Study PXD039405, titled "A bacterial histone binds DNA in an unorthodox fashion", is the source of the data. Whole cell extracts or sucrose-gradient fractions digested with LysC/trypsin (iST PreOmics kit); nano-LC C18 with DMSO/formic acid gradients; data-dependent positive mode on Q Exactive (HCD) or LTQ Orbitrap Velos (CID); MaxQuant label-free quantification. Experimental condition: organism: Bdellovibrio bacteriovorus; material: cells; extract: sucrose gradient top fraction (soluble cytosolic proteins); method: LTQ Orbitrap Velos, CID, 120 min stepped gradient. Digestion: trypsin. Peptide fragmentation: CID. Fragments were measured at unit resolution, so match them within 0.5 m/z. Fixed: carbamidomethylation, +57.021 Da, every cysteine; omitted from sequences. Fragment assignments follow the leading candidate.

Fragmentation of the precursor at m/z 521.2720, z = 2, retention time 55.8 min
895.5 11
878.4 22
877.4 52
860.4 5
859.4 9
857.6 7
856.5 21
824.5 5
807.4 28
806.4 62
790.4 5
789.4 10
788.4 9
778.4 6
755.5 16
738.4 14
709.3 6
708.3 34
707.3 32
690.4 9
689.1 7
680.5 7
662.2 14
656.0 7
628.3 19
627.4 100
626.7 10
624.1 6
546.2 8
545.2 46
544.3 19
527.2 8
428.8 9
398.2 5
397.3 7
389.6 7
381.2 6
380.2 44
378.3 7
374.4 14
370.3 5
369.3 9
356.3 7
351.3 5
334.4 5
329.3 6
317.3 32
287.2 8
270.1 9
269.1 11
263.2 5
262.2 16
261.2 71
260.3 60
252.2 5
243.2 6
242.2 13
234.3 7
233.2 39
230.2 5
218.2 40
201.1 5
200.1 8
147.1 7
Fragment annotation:
147.1  y_1 +K
218.2  y_2 +A
317.3  y_3 +V
627.4  y_5 +FY
755.5  y_6 +Q
378.3  y_6++
856.5  y_7 +T
428.8  y_7++
287.2  b_3 +QGT
824.5  b_7
895.5  b_8 +A
200.1  y_2-H2O
738.4  y_6-NH3
269.1  b_3-H2O
397.3  b_4-H2O
544.3  b_5-H2O
707.3  b_6-H2O
708.3  b_6-NH3
806.4  b_7-H2O
877.4  b_8-H2O
628.3  y_5 isotope
709.3  b_6-NH3 isotope
857.6  y_7 isotope
Peptide: QGTQFYVAK
Estimated confidence: near certain
Elemental formula: C48H72N12O14; Intensity explained: 48%; Backbone bonds with an ion: 6 of 8; Source protein: Uncharacterized protein (B9G79_17655, A0A1Z3NCV5); Location: 36-44; Species: Bdellovibrio bacteriovorus; Order not fixed by the main ion series: Q1-G2, F5-Y6